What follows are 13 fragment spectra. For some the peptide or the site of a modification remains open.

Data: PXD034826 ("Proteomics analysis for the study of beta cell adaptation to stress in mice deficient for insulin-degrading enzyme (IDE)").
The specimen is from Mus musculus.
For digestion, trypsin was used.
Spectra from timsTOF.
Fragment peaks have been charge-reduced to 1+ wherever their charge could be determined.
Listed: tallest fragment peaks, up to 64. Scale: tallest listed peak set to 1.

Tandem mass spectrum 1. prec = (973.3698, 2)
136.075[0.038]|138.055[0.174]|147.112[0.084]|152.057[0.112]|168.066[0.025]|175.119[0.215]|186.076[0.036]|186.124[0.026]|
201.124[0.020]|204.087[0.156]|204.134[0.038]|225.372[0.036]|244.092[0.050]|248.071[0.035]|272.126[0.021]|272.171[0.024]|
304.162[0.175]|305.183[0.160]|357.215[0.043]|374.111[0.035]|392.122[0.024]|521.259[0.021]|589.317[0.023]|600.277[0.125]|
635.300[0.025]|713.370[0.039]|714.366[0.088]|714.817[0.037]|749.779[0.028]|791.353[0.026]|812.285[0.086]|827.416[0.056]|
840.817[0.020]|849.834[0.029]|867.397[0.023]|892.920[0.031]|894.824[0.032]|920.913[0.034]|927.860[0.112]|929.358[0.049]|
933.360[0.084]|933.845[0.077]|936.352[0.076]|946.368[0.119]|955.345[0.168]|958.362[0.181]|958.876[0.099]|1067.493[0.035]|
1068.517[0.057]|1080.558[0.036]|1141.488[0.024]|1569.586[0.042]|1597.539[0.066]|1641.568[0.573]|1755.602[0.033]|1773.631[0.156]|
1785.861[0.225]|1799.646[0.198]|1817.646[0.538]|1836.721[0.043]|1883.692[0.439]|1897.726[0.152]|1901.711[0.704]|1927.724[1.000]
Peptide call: SC[+57.0215]SGVEFSTSGSSNTDTGK, carrying a calcium ion in place of two protons (+37.947 Da) at an undetermined site - low, 40%
Peak identities: 1641.568 (b16) | 1799.646 (b18) | 305.183 (y3) | 147.112 (y1) | 204.134 (y2) | 248.071 (b2) | 374.111 (b4-H2O) | 849.834 (y17++) | 791.353 (y8-H2O) | 186.124 (y2-H2O) | 635.300 (y6) | 392.122 (b4) | 1141.488 (y12) | 521.259 (y5)

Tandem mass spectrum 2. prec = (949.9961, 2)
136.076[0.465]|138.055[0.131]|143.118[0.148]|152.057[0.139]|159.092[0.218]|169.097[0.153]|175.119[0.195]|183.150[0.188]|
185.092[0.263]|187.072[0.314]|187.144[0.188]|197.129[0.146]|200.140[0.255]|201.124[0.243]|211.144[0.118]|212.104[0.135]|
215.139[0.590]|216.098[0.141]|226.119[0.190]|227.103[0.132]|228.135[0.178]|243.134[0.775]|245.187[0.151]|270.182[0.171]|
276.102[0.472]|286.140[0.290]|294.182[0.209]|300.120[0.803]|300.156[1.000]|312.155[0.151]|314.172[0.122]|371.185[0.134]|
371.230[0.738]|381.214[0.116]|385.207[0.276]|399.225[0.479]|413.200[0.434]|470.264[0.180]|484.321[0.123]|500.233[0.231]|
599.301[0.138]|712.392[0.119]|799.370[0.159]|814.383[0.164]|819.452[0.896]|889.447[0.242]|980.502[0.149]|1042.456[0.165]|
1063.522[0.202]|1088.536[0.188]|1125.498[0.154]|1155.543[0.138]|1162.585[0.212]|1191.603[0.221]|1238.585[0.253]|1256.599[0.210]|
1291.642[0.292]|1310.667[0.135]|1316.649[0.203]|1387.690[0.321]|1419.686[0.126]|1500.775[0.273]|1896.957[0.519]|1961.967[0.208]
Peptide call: LEGVLAEVAQHYQDTLI - very high, 99%
Mods: none; Formula: C85H135N21O28; Share of listed intensity explained: 37%; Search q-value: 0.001; Protein: Ras GTPase-activating-like protein IQGAP1 (Iqgap1, Q9JKF1)
Peak identities: 300.156 (b3) | 243.134 (b2) | 371.230 (a4) | 215.139 (a2) | 399.225 (b4) | 136.076 (imm Y) | 1387.690 (y12) | 286.140 (internal-EGV) | 1500.775 (y13) | 889.447 (y7) | 1316.649 (y11) | 1088.536 (y9) | 270.182 (internal-GVL) | 245.187 (y2) | 1310.667 (b12) | 314.172 (internal-LAE) | 712.392 (b7) | 381.214 (b4-H2O)

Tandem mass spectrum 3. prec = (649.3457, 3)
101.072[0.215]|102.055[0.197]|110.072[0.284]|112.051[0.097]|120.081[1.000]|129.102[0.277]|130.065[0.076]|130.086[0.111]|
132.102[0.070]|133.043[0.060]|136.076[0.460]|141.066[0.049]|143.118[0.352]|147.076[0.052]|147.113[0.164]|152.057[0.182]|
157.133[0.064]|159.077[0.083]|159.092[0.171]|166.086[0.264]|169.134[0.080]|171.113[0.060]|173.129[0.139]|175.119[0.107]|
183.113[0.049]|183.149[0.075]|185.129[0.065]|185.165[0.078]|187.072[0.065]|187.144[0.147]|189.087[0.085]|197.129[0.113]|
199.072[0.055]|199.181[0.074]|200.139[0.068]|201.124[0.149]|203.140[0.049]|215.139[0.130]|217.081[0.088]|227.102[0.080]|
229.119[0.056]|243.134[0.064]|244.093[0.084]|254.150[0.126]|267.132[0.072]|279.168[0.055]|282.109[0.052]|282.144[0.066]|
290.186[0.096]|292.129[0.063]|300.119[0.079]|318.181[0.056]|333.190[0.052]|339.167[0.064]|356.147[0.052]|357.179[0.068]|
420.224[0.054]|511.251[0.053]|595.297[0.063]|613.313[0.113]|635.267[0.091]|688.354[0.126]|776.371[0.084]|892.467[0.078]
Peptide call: [+57.0215]-LFHGTPVTIENFLSWK - very low, 35%
Peak identities: 120.081 (imm F) | 143.118 (a1) | 110.072 (imm H) | 129.102 (y1-H2O) | 102.055 (imm E) | 159.092 (imm W) | 147.113 (y1) | 613.313 (b5) | 130.086 (y1-NH3) | 290.186 (a2) | 892.467 (b8-H2O) | 357.179 (internal-IEN) | 339.167 (internal-IEN-H2O) | 595.297 (b5-H2O) | 171.113 (b1) | 318.181 (b2) | 420.224 (y3) | 333.190 (y2)

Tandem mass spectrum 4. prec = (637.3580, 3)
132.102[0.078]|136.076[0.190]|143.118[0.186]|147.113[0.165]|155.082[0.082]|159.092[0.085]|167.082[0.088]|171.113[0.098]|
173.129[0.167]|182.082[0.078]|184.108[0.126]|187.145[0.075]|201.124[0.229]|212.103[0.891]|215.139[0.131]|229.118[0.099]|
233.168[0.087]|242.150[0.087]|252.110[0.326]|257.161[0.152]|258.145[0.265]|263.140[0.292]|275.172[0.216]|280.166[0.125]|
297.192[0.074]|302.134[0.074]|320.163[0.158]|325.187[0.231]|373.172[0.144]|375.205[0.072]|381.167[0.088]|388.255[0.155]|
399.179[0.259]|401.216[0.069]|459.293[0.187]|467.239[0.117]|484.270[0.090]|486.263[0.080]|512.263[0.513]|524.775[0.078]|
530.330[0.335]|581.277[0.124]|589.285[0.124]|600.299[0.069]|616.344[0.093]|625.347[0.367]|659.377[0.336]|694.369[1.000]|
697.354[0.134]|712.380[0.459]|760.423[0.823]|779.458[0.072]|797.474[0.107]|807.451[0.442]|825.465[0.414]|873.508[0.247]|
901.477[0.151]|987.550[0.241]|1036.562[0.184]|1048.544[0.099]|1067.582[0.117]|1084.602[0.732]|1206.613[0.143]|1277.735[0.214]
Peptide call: HNFLLSLPNITEAAIQK isolated at M+1 - very high, 99%
Mods: none; Formula: C87H141N23O25; Share of listed intensity explained: 76%; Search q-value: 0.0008
Peak identities: 694.369 (b6-H2O) | 212.103 (internal-PN) | 760.423 (y7) | 1084.602 (y10) | 512.263 (b4) | 712.380 (b6) | 807.451 (b7-H2O) | 825.465 (b7) | 625.347 (b5) | 659.377 (y6) | 530.330 (y5) | 252.110 (b2) | 258.145 (y2-NH3) | 399.179 (b3) | 873.508 (y8) | 987.550 (y9) | 325.187 (internal-LPN) | 201.124 (internal-LS) | 275.172 (y2) | 459.293 (y4) | 1036.562 (b9) | 173.129 (internal-LS-CO) | 147.113 (y1) | 388.255 (y3) | 257.161 (y2-H2O) | 373.172 (internal-TEAA) | 215.139 (internal-IT) | 184.108 (internal-PN-CO) | 1067.582 (y10-NH3) | 797.474 (a7) | 484.270 (a4) | 381.167 (b3-H2O) | 242.150 (internal-IQ) | 187.145 (internal-IT-CO) | 302.134 (internal-TEA) | 375.205 (internal-NFL)

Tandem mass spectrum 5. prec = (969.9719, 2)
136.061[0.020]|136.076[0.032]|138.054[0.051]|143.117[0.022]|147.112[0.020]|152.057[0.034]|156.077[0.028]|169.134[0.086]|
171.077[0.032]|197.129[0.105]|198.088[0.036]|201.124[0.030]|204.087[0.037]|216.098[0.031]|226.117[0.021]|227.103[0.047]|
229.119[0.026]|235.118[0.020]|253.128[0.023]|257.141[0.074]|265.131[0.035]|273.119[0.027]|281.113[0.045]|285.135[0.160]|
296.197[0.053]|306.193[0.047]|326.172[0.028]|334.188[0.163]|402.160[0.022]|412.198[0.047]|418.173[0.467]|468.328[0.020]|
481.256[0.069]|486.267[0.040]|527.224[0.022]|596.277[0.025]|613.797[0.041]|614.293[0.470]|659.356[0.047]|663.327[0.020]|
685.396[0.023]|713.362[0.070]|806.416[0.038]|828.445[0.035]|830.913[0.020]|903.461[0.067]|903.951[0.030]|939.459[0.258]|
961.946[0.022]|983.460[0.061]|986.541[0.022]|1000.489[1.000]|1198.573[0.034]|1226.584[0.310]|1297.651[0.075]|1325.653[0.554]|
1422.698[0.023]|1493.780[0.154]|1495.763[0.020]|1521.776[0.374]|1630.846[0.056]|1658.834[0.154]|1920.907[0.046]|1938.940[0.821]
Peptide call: RVVIAC[+57.0215]EGDPEVPVHFD - very high, 99%
Mods: carbamidomethylation on C6; Formula: C85H131N23O27S; Share of listed intensity explained: 87%; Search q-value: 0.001; Protein: Ribonuclease 4 (Rnase4, Q9JJH1)
Peak identities: 1000.489 (b9) | 1938.940 (p) | 1325.653 (b12) | 614.293 (y5) | 418.173 (y3) | 1521.776 (b14) | 1226.584 (b11) | 939.459 (y8) | 334.188 (internal-PVH) | 285.135 (internal-HF) | 1493.780 (a14) | 1658.834 (b15) | 197.129 (internal-VP) | 169.134 (internal-VP-CO) | 1297.651 (a12) | 257.141 (internal-HF-CO) | 713.362 (y6) | 481.256 (internal-PVHF) | 903.461 (b16++) | 983.460 (b9-NH3) | 1630.846 (a15) | 296.197 (internal-VPV) | 659.356 (internal-PEVPVH) | 227.103 (internal-PE) | 281.113 (y2) | 613.797 (b11++) | 828.445 (b7) | 201.124 (internal-EV-CO) | 326.172 (internal-PEV) | 229.119 (internal-EV) | 1422.698 (b13) | 663.327 (b12++) | 468.328 (b4)

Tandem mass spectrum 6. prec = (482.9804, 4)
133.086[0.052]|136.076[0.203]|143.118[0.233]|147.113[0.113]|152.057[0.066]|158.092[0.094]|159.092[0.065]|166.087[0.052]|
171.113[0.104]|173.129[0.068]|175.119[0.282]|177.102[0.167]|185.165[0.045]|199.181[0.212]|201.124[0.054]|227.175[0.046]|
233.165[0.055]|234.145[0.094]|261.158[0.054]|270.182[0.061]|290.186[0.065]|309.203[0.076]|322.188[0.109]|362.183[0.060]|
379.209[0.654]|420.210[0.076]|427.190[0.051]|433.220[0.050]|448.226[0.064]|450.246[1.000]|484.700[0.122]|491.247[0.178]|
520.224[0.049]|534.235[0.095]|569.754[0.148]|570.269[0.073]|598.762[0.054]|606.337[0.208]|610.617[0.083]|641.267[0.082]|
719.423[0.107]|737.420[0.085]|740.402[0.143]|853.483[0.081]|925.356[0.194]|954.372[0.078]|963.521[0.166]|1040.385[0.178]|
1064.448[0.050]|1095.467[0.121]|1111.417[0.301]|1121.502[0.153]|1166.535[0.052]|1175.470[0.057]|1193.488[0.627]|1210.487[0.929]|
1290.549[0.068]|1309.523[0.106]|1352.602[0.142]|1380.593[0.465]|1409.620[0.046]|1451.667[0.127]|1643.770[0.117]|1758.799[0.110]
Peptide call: VADYMNHLIDIGVAGFR with a calcium ion in place of two protons (+37.947 Da) (unlocalised) - high, 90%
Peak identities: 450.246 (y4) | 1210.487 (b10) | 379.209 (y3) | 1380.593 (b12) | 175.119 (y1) | 143.118 (a2) | 199.181 (internal-LI-CO) | 606.337 (y6) | 136.076 (imm Y) | 1352.602 (a12) | 1095.467 (b9) | 1758.799 (y15) | 322.188 (y2) | 719.423 (y7) | 171.113 (b2) | 158.092 (y1-NH3) | 610.617 (y16+++) | 270.182 (internal-IGV) | 362.183 (y3-NH3) | 433.220 (y4-NH3) | 227.175 (internal-LI)

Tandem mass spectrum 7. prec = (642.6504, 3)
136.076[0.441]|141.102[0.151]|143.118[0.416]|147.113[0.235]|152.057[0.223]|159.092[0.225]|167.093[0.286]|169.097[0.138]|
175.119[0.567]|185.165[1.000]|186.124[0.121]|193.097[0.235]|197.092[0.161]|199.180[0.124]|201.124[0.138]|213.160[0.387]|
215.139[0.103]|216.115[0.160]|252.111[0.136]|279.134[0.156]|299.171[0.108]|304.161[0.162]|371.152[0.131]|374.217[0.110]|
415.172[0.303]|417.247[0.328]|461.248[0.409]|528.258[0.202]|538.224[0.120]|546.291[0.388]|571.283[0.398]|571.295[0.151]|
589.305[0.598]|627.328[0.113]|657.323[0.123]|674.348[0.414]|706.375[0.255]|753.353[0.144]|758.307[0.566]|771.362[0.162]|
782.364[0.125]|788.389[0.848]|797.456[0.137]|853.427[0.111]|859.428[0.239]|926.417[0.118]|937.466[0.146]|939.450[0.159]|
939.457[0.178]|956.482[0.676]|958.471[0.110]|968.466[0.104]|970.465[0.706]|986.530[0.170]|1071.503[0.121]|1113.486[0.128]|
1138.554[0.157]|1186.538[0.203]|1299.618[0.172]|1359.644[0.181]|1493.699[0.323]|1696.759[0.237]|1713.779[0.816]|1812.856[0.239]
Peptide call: IVYGH[+57.0215]LDDPANQEIER - low, 55%; or [+57.0215]-IVYGHLDDPANQEIER - very low, 15%
The fragments leave the site open.
Peak identities, assuming the first: 185.165 (a2) | 788.389 (y6) | 1713.779 (y14) | 970.465 (b8) | 956.482 (y8) | 175.119 (y1) | 136.076 (imm Y) | 674.348 (y5) | 546.291 (y4) | 213.160 (b2) | 417.247 (y3) | 1493.699 (y12) | 415.172 (internal-YGH[+57.0215]) | 859.428 (y7) | 1812.856 (y15) | 1696.759 (y14-NH3) | 1186.538 (y10) | 528.258 (internal-YGH[+57.0215]L) | 1299.618 (y11) | 304.161 (y2) | 771.362 (y6-NH3) | 939.450 (y8-NH3) | 1138.554 (b10) | 141.102 (internal-PA-CO) | 169.097 (internal-PA) | 252.111 (internal-GH[+57.0215]) | 657.323 (y5-NH3) | 1071.503 (y9) | 538.224 (internal-H[+57.0215]LDD) | 627.328 (b5)

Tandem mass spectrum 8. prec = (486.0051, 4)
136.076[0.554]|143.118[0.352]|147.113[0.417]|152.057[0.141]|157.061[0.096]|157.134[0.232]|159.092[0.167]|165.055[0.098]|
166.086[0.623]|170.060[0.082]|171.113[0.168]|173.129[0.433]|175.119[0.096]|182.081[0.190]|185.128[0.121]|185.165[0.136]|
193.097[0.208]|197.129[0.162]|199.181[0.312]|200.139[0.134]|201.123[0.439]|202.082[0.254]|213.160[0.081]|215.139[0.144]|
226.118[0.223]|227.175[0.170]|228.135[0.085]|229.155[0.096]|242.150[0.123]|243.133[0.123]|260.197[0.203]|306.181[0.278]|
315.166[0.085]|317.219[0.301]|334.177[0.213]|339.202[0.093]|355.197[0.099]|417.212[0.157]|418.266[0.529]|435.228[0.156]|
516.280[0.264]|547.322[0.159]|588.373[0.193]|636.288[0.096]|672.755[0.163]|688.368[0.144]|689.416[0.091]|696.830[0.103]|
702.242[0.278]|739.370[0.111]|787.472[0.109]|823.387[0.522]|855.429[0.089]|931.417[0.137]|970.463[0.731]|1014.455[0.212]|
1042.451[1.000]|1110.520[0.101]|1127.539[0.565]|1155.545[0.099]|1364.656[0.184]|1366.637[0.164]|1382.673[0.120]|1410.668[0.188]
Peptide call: SNLAYDIVQLPTGLTGIK plus a calcium ion in place of two protons (+37.947 Da), site not determined - high, 90%
Protein: Heat shock 70 kDa protein 4 (Hspa4, Q61316)
Peak identities: 1042.451 (b9) | 1127.539 (a10) | 136.076 (imm Y) | 418.266 (y4) | 201.123 (y4-NH3++) | 147.113 (y1) | 317.219 (y3) | 702.242 (b6) | 202.082 (b2) | 1014.455 (a9) | 260.197 (y2) | 588.373 (y6) | 1410.668 (b13) | 688.368 (y13-NH3++) | 1155.545 (b10) | 339.202 (internal-QLP) | 689.416 (y7) | 315.166 (b3)

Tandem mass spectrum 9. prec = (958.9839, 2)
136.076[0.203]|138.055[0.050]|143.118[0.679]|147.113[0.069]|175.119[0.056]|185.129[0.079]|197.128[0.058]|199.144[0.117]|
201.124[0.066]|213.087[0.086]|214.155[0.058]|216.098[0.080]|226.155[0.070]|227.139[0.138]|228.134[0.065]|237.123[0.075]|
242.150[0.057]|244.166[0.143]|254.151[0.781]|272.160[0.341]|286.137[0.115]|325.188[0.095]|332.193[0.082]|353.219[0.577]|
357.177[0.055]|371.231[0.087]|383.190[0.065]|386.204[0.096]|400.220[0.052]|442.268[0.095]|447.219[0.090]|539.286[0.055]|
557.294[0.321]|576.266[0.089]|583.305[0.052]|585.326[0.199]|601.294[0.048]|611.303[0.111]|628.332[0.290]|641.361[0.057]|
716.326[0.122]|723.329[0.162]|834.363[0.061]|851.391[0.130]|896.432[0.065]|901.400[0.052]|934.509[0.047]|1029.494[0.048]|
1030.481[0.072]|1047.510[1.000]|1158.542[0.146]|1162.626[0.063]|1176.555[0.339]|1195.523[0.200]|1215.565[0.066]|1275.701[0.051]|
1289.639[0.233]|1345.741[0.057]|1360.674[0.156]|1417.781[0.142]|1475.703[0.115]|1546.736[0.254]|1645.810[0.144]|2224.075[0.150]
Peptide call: [+57.0215]-LTVADALEPVQFEDGQK - low, 55%
Peak identities: 1047.510 (y9) | 254.151 (b2-H2O) | 143.118 (a1) | 353.219 (b3-H2O) | 272.160 (b2) | 1176.555 (y10) | 557.294 (b5) | 628.332 (b6) | 1546.736 (y14) | 1289.639 (y11) | 723.329 (y6) | 1360.674 (y12) | 1158.542 (y10-H2O) | 1645.810 (y15) | 244.166 (a2) | 851.391 (y7) | 716.326 (internal-PVQFED) | 1475.703 (y13) | 442.268 (b4) | 325.188 (internal-PVQ) | 447.219 (y4) | 576.266 (y5) | 371.231 (b3) | 332.193 (y3) | 185.129 (internal-AL) | 1030.481 (y9-NH3) | 147.113 (y1) | 201.124 (internal-TV) | 228.134 (internal-VQ) | 834.363 (y7-NH3) | 197.128 (internal-PV) | 357.177 (internal-VADA) | 539.286 (b5-H2O) | 1029.494 (y9-H2O)

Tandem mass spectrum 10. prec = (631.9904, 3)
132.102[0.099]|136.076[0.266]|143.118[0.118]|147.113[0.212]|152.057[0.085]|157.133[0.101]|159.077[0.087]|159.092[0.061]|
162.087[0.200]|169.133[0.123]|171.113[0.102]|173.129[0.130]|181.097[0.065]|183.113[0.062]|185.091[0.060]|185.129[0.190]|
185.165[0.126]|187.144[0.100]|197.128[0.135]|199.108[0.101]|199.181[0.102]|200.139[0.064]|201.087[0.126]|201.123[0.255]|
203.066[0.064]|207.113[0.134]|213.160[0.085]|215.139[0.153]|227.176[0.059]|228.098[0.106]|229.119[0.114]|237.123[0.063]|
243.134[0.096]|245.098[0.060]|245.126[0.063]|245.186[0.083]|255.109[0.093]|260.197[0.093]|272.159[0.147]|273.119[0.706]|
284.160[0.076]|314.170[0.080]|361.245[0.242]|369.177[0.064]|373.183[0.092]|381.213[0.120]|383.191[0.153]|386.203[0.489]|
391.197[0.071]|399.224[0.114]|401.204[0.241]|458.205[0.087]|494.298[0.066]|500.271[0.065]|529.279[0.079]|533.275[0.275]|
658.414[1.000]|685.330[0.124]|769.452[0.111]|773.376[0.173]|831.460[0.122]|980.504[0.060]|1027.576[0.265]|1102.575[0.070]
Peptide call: [+57.0215]-SQIFSTASDNQPTVTIK - moderate, 75%
Peak identities: 658.414 (y6) | 273.119 (b2) | 386.203 (b3) | 533.275 (b4) | 361.245 (y3) | 147.113 (y1) | 399.224 (internal-PTVT) | 769.452 (y7-NH3) | 255.109 (b2-H2O) | 260.197 (y2) | 1102.575 (y10) | 369.177 (b3-NH3) | 245.126 (a2)

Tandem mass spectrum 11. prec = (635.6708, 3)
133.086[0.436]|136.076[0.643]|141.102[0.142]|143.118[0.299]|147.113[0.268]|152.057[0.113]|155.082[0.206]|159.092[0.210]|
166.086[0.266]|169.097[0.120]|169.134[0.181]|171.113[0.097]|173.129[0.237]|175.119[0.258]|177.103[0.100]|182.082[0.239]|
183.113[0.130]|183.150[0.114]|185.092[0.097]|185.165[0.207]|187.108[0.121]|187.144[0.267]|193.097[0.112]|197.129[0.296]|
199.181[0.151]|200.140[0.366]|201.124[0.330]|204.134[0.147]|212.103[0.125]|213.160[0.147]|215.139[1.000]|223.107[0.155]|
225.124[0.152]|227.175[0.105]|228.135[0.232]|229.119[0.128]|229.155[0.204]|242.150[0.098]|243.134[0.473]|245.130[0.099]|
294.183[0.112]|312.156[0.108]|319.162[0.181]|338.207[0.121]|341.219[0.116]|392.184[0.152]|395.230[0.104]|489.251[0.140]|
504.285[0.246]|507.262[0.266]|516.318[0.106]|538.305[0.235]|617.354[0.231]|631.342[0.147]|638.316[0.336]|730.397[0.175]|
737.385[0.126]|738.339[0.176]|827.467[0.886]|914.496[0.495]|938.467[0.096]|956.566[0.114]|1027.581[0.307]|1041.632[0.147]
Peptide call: ELGLSSVPASGGLVGVYN[+0.9840]GK - moderate, 75%
Peak identities: 215.139 (a2) | 136.076 (imm Y) | 243.134 (b2) | 638.316 (y6) | 147.113 (y1) | 228.135 (internal-GGL) | 319.162 (y3) | 225.124 (b2-H2O) | 204.134 (y2) | 737.385 (y7) | 187.108 (y2-NH3) | 395.230 (b4-H2O)

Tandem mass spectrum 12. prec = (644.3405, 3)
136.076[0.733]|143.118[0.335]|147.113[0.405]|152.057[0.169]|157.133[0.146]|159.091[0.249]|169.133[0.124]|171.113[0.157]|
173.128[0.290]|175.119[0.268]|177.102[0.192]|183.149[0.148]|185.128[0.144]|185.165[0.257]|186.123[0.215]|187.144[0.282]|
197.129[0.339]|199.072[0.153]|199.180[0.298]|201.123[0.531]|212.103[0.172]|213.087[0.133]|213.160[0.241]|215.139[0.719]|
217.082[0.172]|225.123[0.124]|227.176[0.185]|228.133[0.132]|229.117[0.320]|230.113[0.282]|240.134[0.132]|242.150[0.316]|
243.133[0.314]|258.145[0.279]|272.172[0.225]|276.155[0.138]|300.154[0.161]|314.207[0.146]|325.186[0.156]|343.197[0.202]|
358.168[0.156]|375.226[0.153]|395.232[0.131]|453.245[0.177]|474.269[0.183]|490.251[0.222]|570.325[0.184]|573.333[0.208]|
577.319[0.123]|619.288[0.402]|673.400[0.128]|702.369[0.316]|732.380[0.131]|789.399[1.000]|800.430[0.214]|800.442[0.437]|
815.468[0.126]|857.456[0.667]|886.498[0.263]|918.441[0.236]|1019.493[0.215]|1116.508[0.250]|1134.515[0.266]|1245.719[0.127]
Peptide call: AGQTLVLLDTEGLEDVEK isolated at M+1 - very high, 98%
Mods: none; Formula: C83H140N20O32; Share of listed intensity explained: 30%; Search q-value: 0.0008
Peak identities: 789.399 (y7) | 147.113 (y1) | 619.288 (y5) | 258.145 (y2-H2O) | 1134.515 (y10) | 1116.508 (y10-H2O) | 918.441 (y8) | 490.251 (y4) | 1019.493 (y9) | 343.197 (internal-QTL) | 570.325 (b6) | 453.245 (b5-H2O) | 300.154 (internal-EGL) | 325.186 (internal-QTL-H2O) | 358.168 (b4) | 375.226 (y3) | 314.207 (internal-TLV) | 276.155 (y2) | 732.380 (y6)

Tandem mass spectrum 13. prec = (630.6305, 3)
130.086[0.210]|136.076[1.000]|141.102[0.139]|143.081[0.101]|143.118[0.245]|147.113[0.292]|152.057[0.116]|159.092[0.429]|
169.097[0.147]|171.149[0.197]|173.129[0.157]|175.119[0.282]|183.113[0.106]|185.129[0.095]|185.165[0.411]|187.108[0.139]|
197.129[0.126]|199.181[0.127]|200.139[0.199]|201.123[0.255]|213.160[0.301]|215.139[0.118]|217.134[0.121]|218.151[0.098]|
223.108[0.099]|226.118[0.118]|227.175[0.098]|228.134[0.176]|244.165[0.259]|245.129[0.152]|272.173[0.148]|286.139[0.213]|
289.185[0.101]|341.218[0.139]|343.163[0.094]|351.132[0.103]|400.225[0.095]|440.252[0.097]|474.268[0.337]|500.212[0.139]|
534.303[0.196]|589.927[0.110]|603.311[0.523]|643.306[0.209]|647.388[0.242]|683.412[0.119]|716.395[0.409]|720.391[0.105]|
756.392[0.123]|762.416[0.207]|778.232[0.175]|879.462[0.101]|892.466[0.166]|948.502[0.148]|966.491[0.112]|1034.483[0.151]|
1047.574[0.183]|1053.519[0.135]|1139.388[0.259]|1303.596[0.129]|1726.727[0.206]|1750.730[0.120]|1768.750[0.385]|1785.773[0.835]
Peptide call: EGTFTSDVSSYLEGQAAK - very high, 99%
Mods: none; Formula: C81H124N20O32; Share of listed intensity explained: 29%; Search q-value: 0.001; Protein: Pro-glucagon (Gcg, P55095)
Peak identities: 136.076 (imm Y) | 603.311 (y6) | 716.395 (y7) | 474.268 (y5) | 147.113 (y1) | 201.123 (y2-NH3) | 130.086 (y1-NH3) | 200.139 (y2-H2O) | 1053.519 (y10) | 966.491 (y9) | 879.462 (y8) | 289.185 (y3) | 218.151 (y2)